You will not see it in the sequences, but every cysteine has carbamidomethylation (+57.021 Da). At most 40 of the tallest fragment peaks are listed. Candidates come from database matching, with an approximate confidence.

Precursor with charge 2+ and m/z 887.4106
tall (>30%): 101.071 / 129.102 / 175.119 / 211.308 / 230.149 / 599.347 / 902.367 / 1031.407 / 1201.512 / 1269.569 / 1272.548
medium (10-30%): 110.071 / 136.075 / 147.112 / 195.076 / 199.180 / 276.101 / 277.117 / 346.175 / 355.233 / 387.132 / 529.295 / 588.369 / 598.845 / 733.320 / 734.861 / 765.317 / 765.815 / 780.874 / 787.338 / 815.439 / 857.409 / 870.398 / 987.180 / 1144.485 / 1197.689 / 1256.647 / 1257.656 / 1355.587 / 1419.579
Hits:
- LLQM(+15.99)AGIEDCYTSTR (confidence 0.99)
Modifications: oxidation on M4
Formula: C73H120N20O27S2
Monoisotopic mass: 1772.8073 Da
Mass error: -0.4 ppm
Explained intensity: 54%
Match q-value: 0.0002
Protein match: Small ribosomal subunit protein uS5 (LOC116291172, A0A6P8HCJ6)
Order taken from the database: L1-Q3, C10-T14
Identified fragments: imm. Q 101.071, imm. Y 136.075, y1 175.119, a2 199.180, QM(+15.99) internal 276.101, y3-17 346.175, b3 355.233, y13-18(2+) 765.317, y13-17(2+) 765.815, y6 787.338, y7 902.367, y8 1031.407, y9 1144.485, y10 1201.512, y11 1272.548, y12-64 1355.587, y12 1419.579

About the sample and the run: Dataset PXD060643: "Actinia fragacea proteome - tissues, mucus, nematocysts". Organism: Actinia fragacea. SDT lysis with sonication (tissues homogenised), FASP with trypsin digestion, C18 desalting; nano-LC-MS/MS on PepMap C18 column, Q Exactive HF, positive mode, data-dependent top-15 acquisition. Recorded for this sample: material: nematocysts; extract: SDT buffer protein extract, trypsin digest. Digestion of the proteins employed trypsin. Analysis was carried out on Q Exactive HF.